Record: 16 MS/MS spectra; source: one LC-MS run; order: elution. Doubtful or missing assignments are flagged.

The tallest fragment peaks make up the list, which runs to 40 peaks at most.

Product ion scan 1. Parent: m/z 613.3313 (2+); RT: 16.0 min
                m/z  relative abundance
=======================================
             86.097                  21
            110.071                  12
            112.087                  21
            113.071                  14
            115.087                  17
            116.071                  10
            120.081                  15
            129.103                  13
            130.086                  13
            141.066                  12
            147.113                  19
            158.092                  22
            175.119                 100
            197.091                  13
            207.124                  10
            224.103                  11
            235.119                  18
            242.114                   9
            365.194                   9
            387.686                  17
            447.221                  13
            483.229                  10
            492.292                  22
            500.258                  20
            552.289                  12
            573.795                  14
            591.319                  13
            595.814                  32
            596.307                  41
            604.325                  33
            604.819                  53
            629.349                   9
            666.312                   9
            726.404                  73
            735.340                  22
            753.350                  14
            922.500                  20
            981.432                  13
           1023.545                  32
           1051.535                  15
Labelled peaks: L/I immonium (86.097) | H immonium (110.071) | R-NH3 immonium (112.087) | F immonium (120.081) | a1 (158.092) | y1 (175.119) | internal-PH-CO (207.124) | internal-PH (235.119) | b7-NH3^2 (387.686) | b4-NH3 (483.229) | y4 (492.292) | b4 (500.258) | internal-PHGFL (552.289) | p-H2O^2 (604.325) | p-NH3^2 (604.819) | y5 (629.349) | y6 (726.404) | y8-NH3 (922.500) | y9-NH3 (1023.545) | b9 (1051.535)
First choice: (cam)-QTGRPHGFLR (0.40)

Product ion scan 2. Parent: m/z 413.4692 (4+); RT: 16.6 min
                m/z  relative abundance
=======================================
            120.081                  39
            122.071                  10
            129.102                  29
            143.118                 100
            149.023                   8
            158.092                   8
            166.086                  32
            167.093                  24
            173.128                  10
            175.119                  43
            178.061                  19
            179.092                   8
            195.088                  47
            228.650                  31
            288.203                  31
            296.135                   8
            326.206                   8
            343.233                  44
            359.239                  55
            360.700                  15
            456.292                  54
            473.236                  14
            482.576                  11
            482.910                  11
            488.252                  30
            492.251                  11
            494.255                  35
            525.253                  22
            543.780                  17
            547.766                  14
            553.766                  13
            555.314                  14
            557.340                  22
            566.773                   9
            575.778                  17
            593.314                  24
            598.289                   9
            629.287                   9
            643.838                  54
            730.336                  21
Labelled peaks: a1 (143.118) | y1-NH3 (158.092) | internal-GH-CO (167.093) | y1 (175.119) | internal-GH (195.088) | y4^2 (228.650) | y2 (288.203) | internal-GHT (296.135) | y3 (359.239) | y4 (456.292) | y13^3 (494.255) | y9^2 (543.780) | b9^2 (547.766) | y5 (557.340) | y10^2 (593.314) | b10^2 (598.289) | y11^2 (643.838)
First choice: (cam)-IGHTVEREDTPAIR (0.35); else IGH(cam)TVEREDTPAIR (0.35)
These differ only in where the modification sits.

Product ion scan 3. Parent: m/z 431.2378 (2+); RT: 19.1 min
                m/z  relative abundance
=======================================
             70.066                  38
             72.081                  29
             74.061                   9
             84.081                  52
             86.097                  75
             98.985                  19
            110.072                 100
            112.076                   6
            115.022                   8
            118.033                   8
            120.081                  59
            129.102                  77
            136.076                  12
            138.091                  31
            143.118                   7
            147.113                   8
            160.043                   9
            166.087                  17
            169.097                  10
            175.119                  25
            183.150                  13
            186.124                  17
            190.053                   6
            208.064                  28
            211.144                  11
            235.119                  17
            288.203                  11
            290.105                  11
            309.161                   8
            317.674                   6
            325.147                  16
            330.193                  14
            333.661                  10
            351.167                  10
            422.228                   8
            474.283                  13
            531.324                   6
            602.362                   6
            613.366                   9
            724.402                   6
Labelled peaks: no assignments
First choice: unidentified

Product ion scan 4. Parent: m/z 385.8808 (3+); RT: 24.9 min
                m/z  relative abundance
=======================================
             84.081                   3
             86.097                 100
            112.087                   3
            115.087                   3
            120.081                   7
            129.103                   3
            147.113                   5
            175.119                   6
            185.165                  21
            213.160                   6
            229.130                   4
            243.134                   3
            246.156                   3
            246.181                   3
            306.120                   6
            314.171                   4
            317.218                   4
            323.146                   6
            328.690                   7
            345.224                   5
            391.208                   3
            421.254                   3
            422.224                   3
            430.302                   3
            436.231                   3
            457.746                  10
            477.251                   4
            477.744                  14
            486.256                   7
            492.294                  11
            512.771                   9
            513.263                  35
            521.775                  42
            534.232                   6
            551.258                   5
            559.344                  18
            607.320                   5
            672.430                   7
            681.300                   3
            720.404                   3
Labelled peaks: no assignments
First choice: not identified

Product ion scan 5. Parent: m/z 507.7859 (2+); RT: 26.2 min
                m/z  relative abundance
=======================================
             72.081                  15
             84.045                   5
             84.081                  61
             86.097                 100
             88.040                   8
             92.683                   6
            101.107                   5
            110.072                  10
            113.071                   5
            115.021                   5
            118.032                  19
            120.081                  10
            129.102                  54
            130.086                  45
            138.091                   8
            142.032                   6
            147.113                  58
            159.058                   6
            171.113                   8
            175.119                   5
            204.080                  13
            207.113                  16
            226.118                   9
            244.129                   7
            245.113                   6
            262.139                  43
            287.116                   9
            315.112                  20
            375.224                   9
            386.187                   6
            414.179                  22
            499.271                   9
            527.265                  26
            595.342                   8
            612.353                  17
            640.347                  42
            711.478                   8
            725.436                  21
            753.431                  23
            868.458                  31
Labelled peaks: Q-NH3 immonium (84.045) | K-NH3 immonium (84.081) | L/I immonium (86.097) | D immonium (88.040) | K immonium (101.107) | y1-H2O (129.102) | y1-NH3 (130.086) | y1 (147.113) | b1 (171.113) | internal-QP (226.118) | y2-H2O (244.129) | y2-NH3 (245.113) | y2 (262.139) | y3 (375.224) | p-NH3^2 (499.271) | b4 (527.265) | a5 (612.353) | b5 (640.347) | a6 (725.436) | b6 (753.431) | b7 (868.458)
First choice: (ac)-KMQPIIDK (0.25); else K(ac)MQPIIDK (0.05)
These differ only in where the modification sits.

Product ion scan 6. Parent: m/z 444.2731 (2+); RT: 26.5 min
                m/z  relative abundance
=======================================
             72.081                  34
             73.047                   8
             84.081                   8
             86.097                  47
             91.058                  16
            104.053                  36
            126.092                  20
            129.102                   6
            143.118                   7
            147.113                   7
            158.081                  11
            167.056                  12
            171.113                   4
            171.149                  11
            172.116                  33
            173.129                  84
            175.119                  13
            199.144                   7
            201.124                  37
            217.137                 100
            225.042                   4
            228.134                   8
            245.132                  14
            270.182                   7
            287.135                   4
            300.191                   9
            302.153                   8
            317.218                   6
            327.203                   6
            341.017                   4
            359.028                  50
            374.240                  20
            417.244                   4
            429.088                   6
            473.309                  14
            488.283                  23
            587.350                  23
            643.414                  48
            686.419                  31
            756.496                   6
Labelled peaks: V immonium (72.081) | K-NH3 immonium (84.081) | L/I immonium (86.097) | M immonium (104.053) | K(ac)-NH3 immonium (126.092) | y1-H2O (129.102) | K(ac) immonium (143.118) | y1 (147.113) | internal-IG (171.113) | a2 (217.137) | internal-GK(ac) (228.134) | b2 (245.132) | internal-GLV (270.182) | y2-NH3 (300.191) | b3 (302.153) | y2 (317.218) | internal-VGK(ac) (327.203) | y3 (374.240) | y4 (473.309) | y6 (643.414) | y7 (756.496)
First choice: MIGLVGK(ac)K (0.90)

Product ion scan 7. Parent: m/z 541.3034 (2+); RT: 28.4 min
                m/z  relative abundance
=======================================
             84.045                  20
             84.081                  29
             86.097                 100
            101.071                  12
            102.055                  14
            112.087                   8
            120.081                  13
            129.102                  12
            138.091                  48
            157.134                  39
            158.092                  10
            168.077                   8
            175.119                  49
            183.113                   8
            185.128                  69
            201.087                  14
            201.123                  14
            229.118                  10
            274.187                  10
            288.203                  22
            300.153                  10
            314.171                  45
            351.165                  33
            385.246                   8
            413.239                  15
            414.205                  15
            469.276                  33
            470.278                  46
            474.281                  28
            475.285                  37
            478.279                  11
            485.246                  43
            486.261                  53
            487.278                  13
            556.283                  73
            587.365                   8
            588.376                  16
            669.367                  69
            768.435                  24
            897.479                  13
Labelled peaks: E-H2O immonium (84.045) | L/I immonium (86.097) | E immonium (102.055) | R-NH3 immonium (112.087) | a2 (157.134) | y1-NH3 (158.092) | y1 (175.119) | b2 (185.128) | internal-AE (201.087) | internal-EV-CO (201.123) | internal-EV (229.118) | internal-AEV (300.153) | b3 (314.171) | a4 (385.246) | b4 (413.239) | y4 (414.205) | y5 (485.246) | y6 (556.283) | y7 (669.367) | y8 (768.435) | y9 (897.479)
First choice: LAEVLAAAN(-nh3)AR (0.70)

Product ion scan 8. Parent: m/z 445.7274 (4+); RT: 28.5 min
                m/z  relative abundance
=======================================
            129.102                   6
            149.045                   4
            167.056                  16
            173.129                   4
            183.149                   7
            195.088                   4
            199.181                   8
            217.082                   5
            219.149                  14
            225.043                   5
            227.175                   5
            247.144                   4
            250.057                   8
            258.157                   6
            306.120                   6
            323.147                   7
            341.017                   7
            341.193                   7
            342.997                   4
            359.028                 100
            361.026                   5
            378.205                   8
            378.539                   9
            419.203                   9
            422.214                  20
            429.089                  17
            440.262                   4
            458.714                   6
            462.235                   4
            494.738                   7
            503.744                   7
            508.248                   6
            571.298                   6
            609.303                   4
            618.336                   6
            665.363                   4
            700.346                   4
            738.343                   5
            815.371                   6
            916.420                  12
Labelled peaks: y1-H2O (129.102) | b2-NH3 (306.120) | b2 (323.147) | y3 (341.193) | b3 (422.214) | y4 (440.262) | y8^2 (458.714) | y9^2 (508.248) | y5 (571.298) | b5 (618.336) | y6 (700.346) | y7 (815.371) | y8 (916.420)
First choice: (cam)-QHVPVFVTDEMVGHK (0.60); else QH(cam)VPVFVTDEMVGHK (0.10)
These differ only in where the modification sits.

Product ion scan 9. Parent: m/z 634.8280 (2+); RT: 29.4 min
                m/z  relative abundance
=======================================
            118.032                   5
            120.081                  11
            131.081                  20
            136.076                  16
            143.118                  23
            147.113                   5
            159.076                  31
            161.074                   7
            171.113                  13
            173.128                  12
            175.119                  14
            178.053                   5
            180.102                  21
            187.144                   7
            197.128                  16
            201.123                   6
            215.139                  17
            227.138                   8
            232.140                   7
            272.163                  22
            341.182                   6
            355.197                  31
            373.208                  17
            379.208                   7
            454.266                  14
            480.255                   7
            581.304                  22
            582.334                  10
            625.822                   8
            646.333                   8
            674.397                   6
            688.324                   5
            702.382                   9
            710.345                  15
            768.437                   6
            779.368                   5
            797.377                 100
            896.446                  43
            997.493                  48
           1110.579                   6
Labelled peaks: F immonium (120.081) | a2 (131.081) | b2 (159.076) | internal-TV-CO (173.128) | y1 (175.119) | internal-LT-CO (187.144) | internal-LT-H2O (197.128) | internal-TV (201.123) | internal-LT (215.139) | y2 (232.140) | b3 (272.163) | b4-H2O (355.197) | b4 (373.208) | y3 (379.208) | b5-H2O (454.266) | y4 (480.255) | y5 (581.304) | p-H2O^2 (625.822) | y6 (710.345) | y7-H2O (779.368) | y7 (797.377) | y8 (896.446) | y9 (997.493) | y10 (1110.579)
First choice: SALTVSETTFGR (0.99)

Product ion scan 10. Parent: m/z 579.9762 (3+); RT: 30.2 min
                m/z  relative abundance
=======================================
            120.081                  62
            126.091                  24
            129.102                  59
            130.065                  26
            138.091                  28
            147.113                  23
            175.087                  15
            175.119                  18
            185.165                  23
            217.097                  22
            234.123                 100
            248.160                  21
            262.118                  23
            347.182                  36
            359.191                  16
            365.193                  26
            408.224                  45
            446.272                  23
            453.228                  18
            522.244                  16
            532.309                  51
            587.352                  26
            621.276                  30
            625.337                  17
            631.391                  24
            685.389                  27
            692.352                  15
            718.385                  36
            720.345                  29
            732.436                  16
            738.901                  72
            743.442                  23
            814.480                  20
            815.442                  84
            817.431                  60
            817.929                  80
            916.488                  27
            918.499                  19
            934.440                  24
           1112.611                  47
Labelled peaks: F immonium (120.081) | K(ac)-NH3 immonium (126.091) | y1-H2O (129.102) | y1 (147.113) | a2 (234.123) | y2 (248.160) | b2 (262.118) | y3-NH3 (359.191) | internal-GK(ac)H (365.193) | y7^2 (408.224) | y5 (532.309) | y11^2 (625.337) | y6 (718.385) | y13^2 (738.901) | y7 (815.442) | y8 (916.488) | y10 (1112.611)
First choice: NFGK(ac)HPVTPWGVQTK (0.90)

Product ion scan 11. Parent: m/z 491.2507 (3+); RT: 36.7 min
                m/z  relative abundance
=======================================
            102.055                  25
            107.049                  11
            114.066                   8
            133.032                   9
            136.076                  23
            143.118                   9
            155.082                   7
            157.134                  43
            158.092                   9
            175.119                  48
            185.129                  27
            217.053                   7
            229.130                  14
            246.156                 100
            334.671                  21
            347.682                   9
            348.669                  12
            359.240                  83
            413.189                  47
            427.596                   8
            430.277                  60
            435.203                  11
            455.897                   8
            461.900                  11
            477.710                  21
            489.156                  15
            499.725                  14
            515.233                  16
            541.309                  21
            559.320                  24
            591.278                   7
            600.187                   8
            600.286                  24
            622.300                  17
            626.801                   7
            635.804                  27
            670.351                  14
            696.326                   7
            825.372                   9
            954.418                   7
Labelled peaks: E immonium (102.055) | Y immonium (136.076) | a2 (157.134) | y1-NH3 (158.092) | y1 (175.119) | b2 (185.129) | y2-NH3 (229.130) | y2 (246.156) | y3 (359.240) | y4 (430.277) | y5-H2O (541.309) | y5 (559.320) | y11-NH3^2 (635.804)
First choice: LATLPTYEEAIAR plus an aluminium ion in place of three protons (+23.958 Da), site not determined (0.90)

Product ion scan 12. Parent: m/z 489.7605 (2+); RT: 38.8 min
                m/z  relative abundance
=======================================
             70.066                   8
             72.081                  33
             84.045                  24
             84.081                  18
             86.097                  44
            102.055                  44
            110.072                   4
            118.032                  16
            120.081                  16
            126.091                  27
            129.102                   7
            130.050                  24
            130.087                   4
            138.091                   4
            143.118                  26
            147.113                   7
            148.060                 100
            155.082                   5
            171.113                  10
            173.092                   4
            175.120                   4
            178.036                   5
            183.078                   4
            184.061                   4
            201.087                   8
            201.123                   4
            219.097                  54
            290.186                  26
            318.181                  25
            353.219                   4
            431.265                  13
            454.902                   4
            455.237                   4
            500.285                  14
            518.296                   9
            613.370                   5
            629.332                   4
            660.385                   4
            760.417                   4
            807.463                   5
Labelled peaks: E-H2O immonium (84.045) | L/I immonium (86.097) | E immonium (102.055) | F immonium (120.081) | K(ac)-NH3 immonium (126.091) | y1-H2O (130.050) | a1 (143.118) | y1 (148.060) | y2-H2O (201.087) | internal-IS (201.123) | y2 (219.097) | a2 (290.186) | b2 (318.181) | b3 (431.265) | b4-H2O (500.285) | b4 (518.296) | b5-H2O (613.370) | b6 (760.417)
First choice: K(ac)FISIEAE (0.85)

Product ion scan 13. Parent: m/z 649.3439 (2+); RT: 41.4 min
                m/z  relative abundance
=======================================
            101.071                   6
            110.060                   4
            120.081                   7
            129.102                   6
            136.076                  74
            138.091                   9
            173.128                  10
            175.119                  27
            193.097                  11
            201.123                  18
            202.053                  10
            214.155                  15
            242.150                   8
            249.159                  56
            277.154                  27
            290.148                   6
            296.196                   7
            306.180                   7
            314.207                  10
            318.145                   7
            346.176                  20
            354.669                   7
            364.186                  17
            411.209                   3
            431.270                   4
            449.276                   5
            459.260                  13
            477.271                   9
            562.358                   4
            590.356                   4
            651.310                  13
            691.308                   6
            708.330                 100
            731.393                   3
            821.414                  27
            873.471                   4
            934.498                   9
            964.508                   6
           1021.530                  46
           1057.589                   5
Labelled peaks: Y immonium (136.076) | internal-LS-CO (173.128) | y1 (175.119) | internal-LS (201.123) | a2 (249.159) | b2 (277.154) | internal-LSL-H2O (296.196) | internal-LSL (314.207) | b3-H2O (346.176) | y5^2 (354.669) | b3 (364.186) | y6^2 (411.209) | a4 (449.276) | b4-H2O (459.260) | b4 (477.271) | a5 (562.358) | b5 (590.356) | y5-NH3 (691.308) | y5 (708.330) | y6 (821.414) | y7 (934.498) | y8 (1021.530)
First choice: YLSLLPYTD(cam)R (0.55)

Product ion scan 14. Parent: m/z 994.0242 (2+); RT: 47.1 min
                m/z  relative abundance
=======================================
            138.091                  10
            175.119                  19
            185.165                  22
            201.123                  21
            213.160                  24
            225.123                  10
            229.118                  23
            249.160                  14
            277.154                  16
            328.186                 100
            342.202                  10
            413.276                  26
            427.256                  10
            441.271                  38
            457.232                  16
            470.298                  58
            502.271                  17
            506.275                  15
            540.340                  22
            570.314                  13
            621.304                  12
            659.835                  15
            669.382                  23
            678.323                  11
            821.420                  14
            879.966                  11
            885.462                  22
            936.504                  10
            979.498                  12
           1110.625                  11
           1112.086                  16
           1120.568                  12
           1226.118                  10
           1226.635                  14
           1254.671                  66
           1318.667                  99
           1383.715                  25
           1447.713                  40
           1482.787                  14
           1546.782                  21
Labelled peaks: y1 (175.119) | a2 (185.165) | internal-TV (201.123) | b2 (213.160) | internal-DI (229.118) | b3 (328.186) | internal-IVE (342.202) | a4 (413.276) | internal-VDIV (427.256) | b4 (441.271) | internal-DIVE (457.232) | y4 (506.275) | b5 (540.340) | y5 (621.304) | y11^2 (659.835) | b6 (669.382) | y7 (821.420) | y9 (1120.568) | y11-CH4SO (1254.671) | y11 (1318.667) | y12-CH4SO (1383.715) | y12 (1447.713) | y13-CH4SO (1482.787) | y13 (1546.782)
First choice: LVDIVEPTEK(ac)TVDALM(ox)R (0.90)

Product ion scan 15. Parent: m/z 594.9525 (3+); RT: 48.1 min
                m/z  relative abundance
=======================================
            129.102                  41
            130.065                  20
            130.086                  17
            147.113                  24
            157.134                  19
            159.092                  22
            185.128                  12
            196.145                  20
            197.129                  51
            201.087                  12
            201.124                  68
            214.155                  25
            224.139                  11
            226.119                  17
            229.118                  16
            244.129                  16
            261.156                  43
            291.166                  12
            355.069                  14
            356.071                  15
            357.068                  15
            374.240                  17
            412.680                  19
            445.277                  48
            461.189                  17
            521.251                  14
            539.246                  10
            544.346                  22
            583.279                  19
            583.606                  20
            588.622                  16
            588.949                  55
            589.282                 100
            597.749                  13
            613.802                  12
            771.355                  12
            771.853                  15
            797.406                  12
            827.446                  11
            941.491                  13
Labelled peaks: y1-H2O (129.102) | y1-NH3 (130.086) | y1 (147.113) | internal-LA-CO (157.134) | W immonium (159.092) | internal-LA (185.128) | internal-AE (201.087) | a2 (214.155) | b2-H2O (224.139) | y2-NH3 (244.129) | y2 (261.156) | y3 (374.240) | y4 (445.277) | y5 (544.346) | p-H2O^3 (588.949) | p-H2O^3 M+1 (589.282) | y13^2 (771.355) | y13^2 M+1 (771.853) | y7-NH3 (827.446) | y8-NH3 (941.491)
First choice: QLAEDPFNNWVALNK plus an aluminium ion in place of three protons (+23.958 Da), site not determined (0.40)

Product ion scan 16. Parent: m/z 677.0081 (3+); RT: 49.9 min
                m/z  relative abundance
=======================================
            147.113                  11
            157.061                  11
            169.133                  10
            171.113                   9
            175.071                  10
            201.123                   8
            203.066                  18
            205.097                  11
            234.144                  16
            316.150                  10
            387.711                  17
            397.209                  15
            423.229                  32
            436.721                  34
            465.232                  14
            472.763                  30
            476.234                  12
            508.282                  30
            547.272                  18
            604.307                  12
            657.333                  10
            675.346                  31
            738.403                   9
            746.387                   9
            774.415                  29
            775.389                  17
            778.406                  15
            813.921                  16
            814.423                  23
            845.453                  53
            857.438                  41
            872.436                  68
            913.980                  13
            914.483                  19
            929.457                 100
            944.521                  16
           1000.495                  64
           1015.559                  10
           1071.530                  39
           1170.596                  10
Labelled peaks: y1 (147.113) | a2 (175.071) | b2 (203.066) | y2 (234.144) | b3 (316.150) | y3 (397.209) | y6 (738.403) | y13^2 (778.406) | y14^2 (813.921) | y14^2 M+1 (814.423) | y15^2 (857.438) | y16^2 (913.980) | y16^2 M+1 (914.483)
First choice: SDLSADIN(-nh3)EHLIVELYSK (0.35)

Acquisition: The sample: method: data-dependent acquisition. The enzyme used for digestion was trypsin. Fragmentation was done with HCD.